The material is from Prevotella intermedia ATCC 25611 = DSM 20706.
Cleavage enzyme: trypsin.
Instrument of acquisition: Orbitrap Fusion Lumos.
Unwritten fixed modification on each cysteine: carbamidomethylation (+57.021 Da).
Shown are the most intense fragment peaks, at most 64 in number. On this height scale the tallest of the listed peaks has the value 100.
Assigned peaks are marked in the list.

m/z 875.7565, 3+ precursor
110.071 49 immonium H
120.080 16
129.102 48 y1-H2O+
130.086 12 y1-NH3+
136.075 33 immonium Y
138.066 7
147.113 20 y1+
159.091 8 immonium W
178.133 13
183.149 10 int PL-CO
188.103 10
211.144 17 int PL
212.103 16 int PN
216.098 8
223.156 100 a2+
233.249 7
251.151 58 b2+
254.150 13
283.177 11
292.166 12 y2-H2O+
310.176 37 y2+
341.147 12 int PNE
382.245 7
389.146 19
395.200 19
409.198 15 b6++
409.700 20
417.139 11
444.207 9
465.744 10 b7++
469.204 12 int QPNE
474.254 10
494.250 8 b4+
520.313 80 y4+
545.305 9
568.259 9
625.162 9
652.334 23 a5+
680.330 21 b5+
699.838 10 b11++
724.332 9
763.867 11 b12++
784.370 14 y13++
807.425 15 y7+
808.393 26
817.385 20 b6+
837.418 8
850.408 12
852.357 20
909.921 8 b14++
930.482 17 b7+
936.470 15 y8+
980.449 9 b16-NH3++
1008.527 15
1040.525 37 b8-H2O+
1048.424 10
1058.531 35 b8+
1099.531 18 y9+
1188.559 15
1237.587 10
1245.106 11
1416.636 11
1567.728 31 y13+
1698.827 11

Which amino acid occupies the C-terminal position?
That is lysine (K).

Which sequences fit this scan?
HIWGWHLQPNEQYEASEPLYK 0.99